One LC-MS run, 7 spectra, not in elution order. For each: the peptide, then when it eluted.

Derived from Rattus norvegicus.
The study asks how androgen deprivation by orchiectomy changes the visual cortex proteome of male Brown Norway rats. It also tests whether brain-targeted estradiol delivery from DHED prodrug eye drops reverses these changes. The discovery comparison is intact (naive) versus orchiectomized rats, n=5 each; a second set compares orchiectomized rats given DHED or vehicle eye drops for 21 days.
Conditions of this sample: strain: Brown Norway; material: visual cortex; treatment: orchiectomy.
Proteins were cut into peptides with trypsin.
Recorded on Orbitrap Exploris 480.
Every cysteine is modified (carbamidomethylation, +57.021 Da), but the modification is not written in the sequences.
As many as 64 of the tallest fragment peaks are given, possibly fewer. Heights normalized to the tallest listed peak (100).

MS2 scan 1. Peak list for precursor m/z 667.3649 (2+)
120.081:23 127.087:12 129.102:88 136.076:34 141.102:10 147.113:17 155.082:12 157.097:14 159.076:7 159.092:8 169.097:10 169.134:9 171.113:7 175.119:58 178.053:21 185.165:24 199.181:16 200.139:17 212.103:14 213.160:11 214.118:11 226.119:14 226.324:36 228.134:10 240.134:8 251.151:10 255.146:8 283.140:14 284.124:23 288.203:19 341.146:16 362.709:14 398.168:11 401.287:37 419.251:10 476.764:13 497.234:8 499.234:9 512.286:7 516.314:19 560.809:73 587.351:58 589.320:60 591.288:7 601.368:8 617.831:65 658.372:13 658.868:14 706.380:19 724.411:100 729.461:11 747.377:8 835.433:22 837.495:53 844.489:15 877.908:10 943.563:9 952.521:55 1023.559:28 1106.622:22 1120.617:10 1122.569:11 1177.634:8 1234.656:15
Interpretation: VGGPADLHADLLR (firm, 99%)
Labelled peaks:
127.087 internal GP-CO
129.102 a2
141.102 internal PA-CO
155.082 internal GP
157.097 b2
169.097 internal PA
175.119 y1
212.103 internal GGP
214.118 b3
226.119 internal GPA
251.151 internal LH
283.140 internal GGPA
284.124 internal PAD
288.203 y2
341.146 internal GPAD
362.709 y6²⁺
401.287 y3
419.251 y7²⁺
476.764 y8²⁺
497.234 b6
512.286 y9²⁺
516.314 y4
560.809 y10²⁺
587.351 y5
589.320 y11²⁺
617.831 y12²⁺
724.411 y6
747.377 b8
837.495 y7
952.521 y8
1023.559 y9
1120.617 y10
1177.634 y11
1234.656 y12
RT: 52.4 min

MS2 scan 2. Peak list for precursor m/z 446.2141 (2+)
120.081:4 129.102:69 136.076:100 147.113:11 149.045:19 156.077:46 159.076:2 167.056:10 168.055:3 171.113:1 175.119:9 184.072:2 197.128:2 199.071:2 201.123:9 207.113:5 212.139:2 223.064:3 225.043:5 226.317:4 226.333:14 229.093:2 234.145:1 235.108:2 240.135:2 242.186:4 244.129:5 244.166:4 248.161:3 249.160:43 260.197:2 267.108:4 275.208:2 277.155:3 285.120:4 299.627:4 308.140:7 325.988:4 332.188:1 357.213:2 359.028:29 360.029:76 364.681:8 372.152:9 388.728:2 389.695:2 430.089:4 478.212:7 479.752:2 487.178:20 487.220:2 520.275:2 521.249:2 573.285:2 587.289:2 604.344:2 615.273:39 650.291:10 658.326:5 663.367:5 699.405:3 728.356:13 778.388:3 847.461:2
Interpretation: YLKN[Deamidated]SEH (firm, 99%)
Labelled peaks:
136.076 immonium Y
156.077 y1
242.186 internal LK
244.129 internal KN[Deamidated]
249.160 a2
267.108 y2-H2O
277.155 b2
285.120 y2
299.627 y5-NH3²⁺
308.140 y5²⁺
357.213 internal LKN[Deamidated]
364.681 y6²⁺
372.152 y3
487.178 y4
520.275 b4
615.273 y5
728.356 y6
RT: 10.6 min

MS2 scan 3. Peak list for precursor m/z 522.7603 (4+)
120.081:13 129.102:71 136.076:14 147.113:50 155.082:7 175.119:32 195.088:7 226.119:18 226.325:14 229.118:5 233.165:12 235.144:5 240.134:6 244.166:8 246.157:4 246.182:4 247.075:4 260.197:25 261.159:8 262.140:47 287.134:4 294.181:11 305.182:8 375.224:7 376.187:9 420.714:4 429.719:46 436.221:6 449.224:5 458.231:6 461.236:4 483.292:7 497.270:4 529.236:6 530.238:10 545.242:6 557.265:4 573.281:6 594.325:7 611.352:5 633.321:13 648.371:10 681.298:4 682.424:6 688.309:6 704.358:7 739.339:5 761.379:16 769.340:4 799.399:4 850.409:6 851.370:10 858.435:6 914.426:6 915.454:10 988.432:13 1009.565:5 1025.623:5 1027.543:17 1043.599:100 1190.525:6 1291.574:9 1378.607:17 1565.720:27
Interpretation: KKEPQVSTTTHYN[Deamidated]HMGTK (firm, 99%)
Labelled peaks:
129.102 b2²⁺
136.076 immonium Y
147.113 y1
305.182 y3
436.221 y4
483.292 b4
545.242 y9²⁺
573.281 y5
594.325 b5-NH3
611.352 b5
681.298 y12-NH3²⁺
688.309 y6
739.339 y13²⁺
851.370 y7
988.432 y8
1190.525 y10
1291.574 y11
1378.607 y12
RT: 20.2 min

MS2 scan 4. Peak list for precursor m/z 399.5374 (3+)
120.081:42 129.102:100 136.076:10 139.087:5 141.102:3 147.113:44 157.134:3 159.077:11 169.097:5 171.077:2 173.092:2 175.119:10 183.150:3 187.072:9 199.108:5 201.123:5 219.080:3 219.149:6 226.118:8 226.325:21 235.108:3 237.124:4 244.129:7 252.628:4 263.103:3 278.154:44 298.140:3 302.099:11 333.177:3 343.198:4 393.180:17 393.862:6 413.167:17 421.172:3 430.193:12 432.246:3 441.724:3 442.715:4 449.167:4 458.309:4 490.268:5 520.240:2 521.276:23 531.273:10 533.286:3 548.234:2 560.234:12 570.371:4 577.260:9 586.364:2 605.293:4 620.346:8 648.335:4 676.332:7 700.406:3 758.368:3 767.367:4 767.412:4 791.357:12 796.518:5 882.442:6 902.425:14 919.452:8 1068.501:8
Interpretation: KGEDFVKN[Deamidated]MK (firm, 99%)
Labelled peaks:
120.081 immonium F
129.102 y1-H2O
147.113 y1
159.077 internal GE-CO
169.097 b2-NH3
187.072 internal GE
235.108 internal DF-CO
244.129 internal KN[Deamidated]
252.628 y4-NH3²⁺
263.103 internal DF
278.154 y2
298.140 b3-NH3
302.099 internal GED
343.198 internal VKN[Deamidated]
393.180 y3
393.862 precursor-NH3³⁺
413.167 b4-NH3
430.193 b4
441.724 y7²⁺
449.167 internal GEDF
490.268 internal DFVK
521.276 y4
560.234 b5-NH3
577.260 b5
620.346 y5
648.335 a6
676.332 b6
767.412 y6
882.442 y7
902.425 b8-NH3
919.452 b8
1068.501 y9
RT: 26.2 min

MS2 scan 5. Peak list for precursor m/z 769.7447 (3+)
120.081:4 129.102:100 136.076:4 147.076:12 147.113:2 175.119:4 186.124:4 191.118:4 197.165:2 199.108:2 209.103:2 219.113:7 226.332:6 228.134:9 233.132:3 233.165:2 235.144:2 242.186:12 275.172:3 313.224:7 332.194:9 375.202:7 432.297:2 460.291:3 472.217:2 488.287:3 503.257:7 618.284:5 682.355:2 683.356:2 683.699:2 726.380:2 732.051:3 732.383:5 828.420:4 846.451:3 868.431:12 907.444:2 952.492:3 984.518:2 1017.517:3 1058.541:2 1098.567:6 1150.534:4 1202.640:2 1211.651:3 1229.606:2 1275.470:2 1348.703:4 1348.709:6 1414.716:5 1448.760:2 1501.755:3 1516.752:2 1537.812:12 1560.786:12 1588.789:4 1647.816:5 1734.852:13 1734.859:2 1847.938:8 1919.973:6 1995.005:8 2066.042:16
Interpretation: IKAFLSSPDHLNRPIN[Deamidated]GNGKQ (good, 95%)
Labelled peaks:
120.081 immonium F
147.076 y1
242.186 b2
275.172 y2
313.224 b3
332.194 y3
432.297 a4
460.291 b4
503.257 y5
618.284 y6
732.051 y20³⁺
732.383 y20³⁺+i
828.420 y8
984.518 y9
1098.567 y10
1211.651 y11
1348.709 y12
1560.786 y14
1647.816 y15
1734.852 y16
1847.938 y17
1995.005 y18
2066.042 y19
RT: 43.8 min

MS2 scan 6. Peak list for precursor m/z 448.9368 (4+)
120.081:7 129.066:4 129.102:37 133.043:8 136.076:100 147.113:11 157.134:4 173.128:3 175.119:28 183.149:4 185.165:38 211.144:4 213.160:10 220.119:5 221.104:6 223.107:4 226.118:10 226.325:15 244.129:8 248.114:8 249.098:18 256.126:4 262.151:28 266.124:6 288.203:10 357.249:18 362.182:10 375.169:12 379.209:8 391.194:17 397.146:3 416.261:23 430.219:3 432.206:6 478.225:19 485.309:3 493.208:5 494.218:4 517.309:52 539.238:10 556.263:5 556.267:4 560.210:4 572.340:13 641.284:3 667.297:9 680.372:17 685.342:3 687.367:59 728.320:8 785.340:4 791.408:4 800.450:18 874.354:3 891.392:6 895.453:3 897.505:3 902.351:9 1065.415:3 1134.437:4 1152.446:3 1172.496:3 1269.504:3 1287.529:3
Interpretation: DKMMN[Deamidated]GSHYSYSESR (good, 95%)
Labelled peaks:
136.076 immonium Y
175.119 y1
226.118 b2-H2O
244.129 b2
262.151 y2
375.169 b3
391.194 y3
397.146 internal N[Deamidated]GSH
478.225 y4
641.284 y5
728.320 y6
874.354 y7-NH3
891.392 y7
902.351 b8
1065.415 b9
1134.437 b10-H2O
1152.446 b10
1172.496 y10
1269.504 y11-H2O
1287.529 y11
RT: 32.9 min

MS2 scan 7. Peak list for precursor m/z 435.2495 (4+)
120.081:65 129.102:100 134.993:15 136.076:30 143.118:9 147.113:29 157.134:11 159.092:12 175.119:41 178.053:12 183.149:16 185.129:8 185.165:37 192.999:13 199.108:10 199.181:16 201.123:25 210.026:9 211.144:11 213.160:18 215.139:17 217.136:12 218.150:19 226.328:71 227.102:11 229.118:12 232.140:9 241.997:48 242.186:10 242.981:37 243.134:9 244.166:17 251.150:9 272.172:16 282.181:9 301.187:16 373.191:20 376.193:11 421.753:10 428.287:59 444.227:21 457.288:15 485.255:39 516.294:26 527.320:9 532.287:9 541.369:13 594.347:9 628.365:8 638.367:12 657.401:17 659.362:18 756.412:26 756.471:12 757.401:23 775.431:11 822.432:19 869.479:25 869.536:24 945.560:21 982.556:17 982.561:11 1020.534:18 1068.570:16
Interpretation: MIQAILVFNNHGKPR (good, 90%); VEGEIKVPEVDIKGPK selected as M+1 (speculative, 5%)
The fragments do not clearly separate these candidates.
Labelled peaks, taking the likeliest candidate:
120.081 immonium F
175.119 y1
217.136 a2
272.172 y2
373.191 b3
444.227 b4
457.288 y4
485.255 y8²⁺
594.347 y5
822.432 y7
869.479 precursor²⁺
1068.570 y9
RT: 50.8 min